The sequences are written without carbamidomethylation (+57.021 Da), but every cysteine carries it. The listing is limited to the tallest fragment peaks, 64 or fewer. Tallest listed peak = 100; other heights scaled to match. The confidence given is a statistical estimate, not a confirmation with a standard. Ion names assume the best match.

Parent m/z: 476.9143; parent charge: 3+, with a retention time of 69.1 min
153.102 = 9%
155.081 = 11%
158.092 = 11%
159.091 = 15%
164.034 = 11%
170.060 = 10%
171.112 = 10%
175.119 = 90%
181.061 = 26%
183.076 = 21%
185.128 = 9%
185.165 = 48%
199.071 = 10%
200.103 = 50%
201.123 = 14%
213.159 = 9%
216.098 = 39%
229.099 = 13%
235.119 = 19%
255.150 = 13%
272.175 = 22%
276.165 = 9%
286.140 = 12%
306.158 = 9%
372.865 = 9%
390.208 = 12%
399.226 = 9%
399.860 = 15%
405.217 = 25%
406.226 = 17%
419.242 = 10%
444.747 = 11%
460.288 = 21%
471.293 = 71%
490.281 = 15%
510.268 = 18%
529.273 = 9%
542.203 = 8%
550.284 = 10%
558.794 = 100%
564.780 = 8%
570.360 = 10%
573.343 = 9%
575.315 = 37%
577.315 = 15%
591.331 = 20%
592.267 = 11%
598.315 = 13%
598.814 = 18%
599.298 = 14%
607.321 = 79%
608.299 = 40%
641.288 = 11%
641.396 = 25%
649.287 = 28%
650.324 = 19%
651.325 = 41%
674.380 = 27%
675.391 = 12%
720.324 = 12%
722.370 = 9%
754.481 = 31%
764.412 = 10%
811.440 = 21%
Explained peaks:
y1 175.119
y4 573.343
y7++ 444.747
y8++ 510.268
y9++ 558.794
y9+++ 372.865
y10++ 607.321
y10+++ 405.217
b2 216.098
y1-NH3 158.092
y9-NH3++ 550.284
y10-H2O++ 598.315
b2-NH3 199.071
y10-H2O++ iso1 598.814
Best match: SQPPMISDELRR
Confidence: near certain, 99%
Calculated mass: 1427.7191 Da
Intensity explained: 32%
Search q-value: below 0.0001
Protein's organism: Ruegeria pomeroyi
Neutral mass: 1427.721 Da
Order not shown by the fragments: S1-Q2, I6-D8, E9-R11
Likely interfering peptide: VDALLAEAGSDNTR (3+, m/z 477.91): y2 276.165, b3 286.140, y3 390.208, b4 399.226, y5 592.267, y6 649.287, y7 720.324

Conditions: Species in the dataset: Alteromonas macleodii and Ruegeria pomeroyi DSS-3. Protein digestion was performed with trypsin. The instrument was Orbitrap Fusion.